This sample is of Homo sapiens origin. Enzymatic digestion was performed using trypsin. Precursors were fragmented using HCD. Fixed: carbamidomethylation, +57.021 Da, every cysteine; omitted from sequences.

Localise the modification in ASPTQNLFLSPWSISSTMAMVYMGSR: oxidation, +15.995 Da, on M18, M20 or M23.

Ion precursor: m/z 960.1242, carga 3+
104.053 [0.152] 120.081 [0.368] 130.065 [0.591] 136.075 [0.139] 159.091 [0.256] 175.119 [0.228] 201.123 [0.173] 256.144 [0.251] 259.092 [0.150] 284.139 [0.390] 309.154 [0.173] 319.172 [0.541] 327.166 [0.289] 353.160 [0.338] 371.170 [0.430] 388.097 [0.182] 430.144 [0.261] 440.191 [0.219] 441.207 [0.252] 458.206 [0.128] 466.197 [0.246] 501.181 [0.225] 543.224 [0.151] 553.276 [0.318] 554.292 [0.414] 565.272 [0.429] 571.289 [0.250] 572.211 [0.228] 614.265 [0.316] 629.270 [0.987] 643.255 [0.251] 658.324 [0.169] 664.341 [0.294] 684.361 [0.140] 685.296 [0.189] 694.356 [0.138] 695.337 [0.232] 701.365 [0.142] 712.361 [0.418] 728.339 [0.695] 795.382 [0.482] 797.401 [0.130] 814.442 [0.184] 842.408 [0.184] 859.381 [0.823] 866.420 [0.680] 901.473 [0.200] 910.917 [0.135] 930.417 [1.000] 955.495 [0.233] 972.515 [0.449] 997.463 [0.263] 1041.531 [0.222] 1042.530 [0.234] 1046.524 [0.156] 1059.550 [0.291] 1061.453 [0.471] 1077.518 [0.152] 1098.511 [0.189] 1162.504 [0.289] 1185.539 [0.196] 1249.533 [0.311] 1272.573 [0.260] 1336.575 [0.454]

A modification at M23 accounts for y(5) at 629.270 and y(6) at 728.339, whereas one at M20 does not. y(5) at 629.270, y(7) at 859.381 and y(8) at 930.417: consistent with M23, not with M18. So it is M23: ASPTQNLFLSPWSISSTMAMVYM(ox)GSR.

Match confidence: 99%
Peaks accounted for:
104.05,M immonium
120.08,F immonium
136.08,Y immonium
159.09,W immonium
175.12,y(1)
201.12,int. LS
256.14,int. PW-CO
284.14,int. PW
309.15,int. PTQ-H2O
319.17,y(3)
327.17,int. PTQ
353.16,int. SPW-H2O
371.17,int. SPW
441.21,int. PTQN
458.21,int. SPWS
554.29,int. PTQNL
565.27,y(5)-CH4SO
571.29,int. PWSIS
629.27,y(5)
664.34,y(6)-CH4SO
694.36,b(7)-H2O
695.34,b(7)-NH3
701.37,int. PTQNLF
712.36,b(7)
728.34,y(6)
795.38,y(7)-CH4SO
842.41,b(8)-NH3
859.38,y(7)
866.42,y(8)-CH4SO
930.42,y(8)
955.50,b(9)-NH3
972.52,b(9)
997.46,y(9)-CH4SO
1041.53,b(10)-H2O
1042.53,b(10)-H2O M+1
1059.55,b(10)
1061.45,y(9)
1098.51,y(10)-CH4SO
1162.50,y(10)
1185.54,y(11)-CH4SO
1249.53,y(11)
1272.57,y(12)-CH4SO
1336.58,y(12)